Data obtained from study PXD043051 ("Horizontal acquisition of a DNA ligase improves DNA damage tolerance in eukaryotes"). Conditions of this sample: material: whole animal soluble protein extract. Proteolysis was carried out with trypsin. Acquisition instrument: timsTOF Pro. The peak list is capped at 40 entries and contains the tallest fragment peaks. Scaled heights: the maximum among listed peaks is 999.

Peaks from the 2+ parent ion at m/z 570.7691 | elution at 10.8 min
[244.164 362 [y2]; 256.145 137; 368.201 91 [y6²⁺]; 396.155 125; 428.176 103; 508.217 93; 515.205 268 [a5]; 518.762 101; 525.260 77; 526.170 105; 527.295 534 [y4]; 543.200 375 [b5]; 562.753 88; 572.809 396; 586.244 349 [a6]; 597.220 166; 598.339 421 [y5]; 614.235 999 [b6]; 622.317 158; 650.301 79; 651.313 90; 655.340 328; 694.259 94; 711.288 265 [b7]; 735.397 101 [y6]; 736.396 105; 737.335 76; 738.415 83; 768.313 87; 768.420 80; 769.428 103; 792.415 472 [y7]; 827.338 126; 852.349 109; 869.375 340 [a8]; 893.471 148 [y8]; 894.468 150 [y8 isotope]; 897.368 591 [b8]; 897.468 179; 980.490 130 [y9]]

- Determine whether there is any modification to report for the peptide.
  Yes, it bears carbamidomethylation on C1.

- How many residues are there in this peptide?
  It contains 10 residues.

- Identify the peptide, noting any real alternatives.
  C(+57.02)STGHAPWPK, probability 99%

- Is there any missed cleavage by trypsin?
  No, none.

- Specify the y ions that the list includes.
  y2, y4, y5, y6, y7, y8 and y9.

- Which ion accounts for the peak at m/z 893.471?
  The ion y8 gives the peak at m/z 893.471; it corresponds to the last 8 residues (TGHAPWPK), charge 1+.

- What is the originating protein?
  Uncharacterized protein (IZO911_LOCUS37882, A0A815IP30, Adineta steineri), residues 461 to 470 (not unique: other genes encoding it, 4).